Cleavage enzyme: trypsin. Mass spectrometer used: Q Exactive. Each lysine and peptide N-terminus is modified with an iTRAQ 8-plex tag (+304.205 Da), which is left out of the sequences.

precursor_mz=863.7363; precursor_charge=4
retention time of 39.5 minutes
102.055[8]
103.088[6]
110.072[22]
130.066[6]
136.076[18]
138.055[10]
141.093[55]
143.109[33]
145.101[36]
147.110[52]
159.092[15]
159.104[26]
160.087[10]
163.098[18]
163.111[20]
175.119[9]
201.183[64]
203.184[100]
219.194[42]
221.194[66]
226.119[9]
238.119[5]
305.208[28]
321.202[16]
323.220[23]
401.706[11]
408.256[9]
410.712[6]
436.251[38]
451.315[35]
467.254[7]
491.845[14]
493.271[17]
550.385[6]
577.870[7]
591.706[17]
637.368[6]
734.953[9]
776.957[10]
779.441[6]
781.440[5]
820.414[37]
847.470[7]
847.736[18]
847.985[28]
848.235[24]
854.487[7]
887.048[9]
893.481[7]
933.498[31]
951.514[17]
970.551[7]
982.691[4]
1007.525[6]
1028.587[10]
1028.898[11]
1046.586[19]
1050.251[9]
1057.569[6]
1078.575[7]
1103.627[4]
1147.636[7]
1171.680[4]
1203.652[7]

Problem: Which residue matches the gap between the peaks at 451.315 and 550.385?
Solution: The distance between the peaks is 99.070, which fits the residue mass of valine (V), 99.068.

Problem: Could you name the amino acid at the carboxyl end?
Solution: It is lysine (K).

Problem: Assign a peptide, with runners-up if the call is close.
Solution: MGPTELLIEM(ox)EDWKGDKVK [0.98]

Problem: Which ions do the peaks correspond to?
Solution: 436.251 b(1), 820.414 b(5), 451.315 y(1), 933.498 b(6), 305.208 whole tag, 847.985 parent-CH4SO++++ iso1, 848.235 parent-CH4SO++++ iso2, 1046.586 b(7), 847.736 parent-CH4SO++++, 493.271 b(2), 591.706 y(7)+++, 159.092 immonium W, 491.845 y(3)++, 408.256 a(1), 102.055 immonium E, 577.870 y(5)++, 550.385 y(2), 982.691 y(3)

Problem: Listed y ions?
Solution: y1, y2, y3, y5 and y7.